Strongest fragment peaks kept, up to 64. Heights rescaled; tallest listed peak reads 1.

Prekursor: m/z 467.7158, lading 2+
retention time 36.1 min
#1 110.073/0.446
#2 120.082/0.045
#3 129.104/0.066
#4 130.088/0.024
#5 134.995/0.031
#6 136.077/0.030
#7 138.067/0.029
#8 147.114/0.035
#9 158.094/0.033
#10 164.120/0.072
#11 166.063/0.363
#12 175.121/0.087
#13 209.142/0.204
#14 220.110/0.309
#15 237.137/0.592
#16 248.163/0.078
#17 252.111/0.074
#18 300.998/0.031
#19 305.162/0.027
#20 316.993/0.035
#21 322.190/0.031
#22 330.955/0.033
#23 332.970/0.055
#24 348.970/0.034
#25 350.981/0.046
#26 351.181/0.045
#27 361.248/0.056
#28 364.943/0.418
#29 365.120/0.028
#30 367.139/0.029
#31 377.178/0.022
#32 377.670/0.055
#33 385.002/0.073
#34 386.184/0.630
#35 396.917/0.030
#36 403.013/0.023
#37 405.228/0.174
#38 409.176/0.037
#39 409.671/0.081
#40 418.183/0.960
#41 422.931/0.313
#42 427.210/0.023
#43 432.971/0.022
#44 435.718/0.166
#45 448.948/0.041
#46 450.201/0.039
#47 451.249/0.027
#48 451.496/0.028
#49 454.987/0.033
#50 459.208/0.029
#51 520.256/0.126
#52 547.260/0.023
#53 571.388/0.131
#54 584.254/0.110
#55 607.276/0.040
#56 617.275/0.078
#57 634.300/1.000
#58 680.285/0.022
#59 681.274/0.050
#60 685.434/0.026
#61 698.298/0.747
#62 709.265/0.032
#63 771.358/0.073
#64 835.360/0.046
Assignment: VHNDM(ox)FR
Match confidence: 99%
Precursor mass error: +4.7 ppm
Share of listed intensity explained: 67%
Protein match: Ras GTPase-activating protein-binding protein 2 (G3BP2, Q9UN86)
Location: 126-132
Protein's organism: Homo sapiens
Observed mass: 933.417 Da
Residues the ladder does not order: D4-M5
Labelled peaks:
#1 110.073/0.446 immonium H
#2 120.082/0.045 immonium F
#3 129.104/0.066 unassigned
#4 130.088/0.024 unassigned
#5 134.995/0.031 unassigned
#6 136.077/0.030 unassigned
#7 138.067/0.029 unassigned
#8 147.114/0.035 unassigned
#9 158.094/0.033 y1-NH3
#10 164.120/0.072 unassigned
#11 166.063/0.363 unassigned
#12 175.121/0.087 y1
#13 209.142/0.204 a2
#14 220.110/0.309 unassigned
#15 237.137/0.592 b2
#16 248.163/0.078 unassigned
#17 252.111/0.074 HN internal
#18 300.998/0.031 unassigned
#19 305.162/0.027 y2-NH3
#20 316.993/0.035 unassigned
#21 322.190/0.031 y2
#22 330.955/0.033 unassigned
#23 332.970/0.055 unassigned
#24 348.970/0.034 unassigned
#25 350.981/0.046 unassigned
#26 351.181/0.045 b3
#27 361.248/0.056 unassigned
#28 364.943/0.418 unassigned
#29 365.120/0.028 unassigned
#30 367.139/0.029 HND internal
#31 377.178/0.022 unassigned
#32 377.670/0.055 unassigned
#33 385.002/0.073 unassigned
#34 386.184/0.630 y6-CH4SO++
#35 396.917/0.030 unassigned
#36 403.013/0.023 unassigned
#37 405.228/0.174 y3-CH4SO
#38 409.176/0.037 y6-H2O++
#39 409.671/0.081 y6-NH3++
#40 418.183/0.960 y6++
#41 422.931/0.313 unassigned
#42 427.210/0.023 unassigned
#43 432.971/0.022 unassigned
#44 435.718/0.166 precursor-CH4SO++
#45 448.948/0.041 unassigned
#46 450.201/0.039 unassigned
#47 451.249/0.027 unassigned
#48 451.496/0.028 unassigned
#49 454.987/0.033 unassigned
#50 459.208/0.029 precursor-NH3++
#51 520.256/0.126 y4-CH4SO
#52 547.260/0.023 unassigned
#53 571.388/0.131 unassigned
#54 584.254/0.110 y4
#55 607.276/0.040 unassigned
#56 617.275/0.078 unassigned
#57 634.300/1.000 y5-CH4SO
#58 680.285/0.022 y5-H2O
#59 681.274/0.050 y5-NH3
#60 685.434/0.026 unassigned
#61 698.298/0.747 y5
#62 709.265/0.032 unassigned
#63 771.358/0.073 y6-CH4SO
#64 835.360/0.046 y6

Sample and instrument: Species of origin: Homo sapiens. Acquired with HCD fragmentation.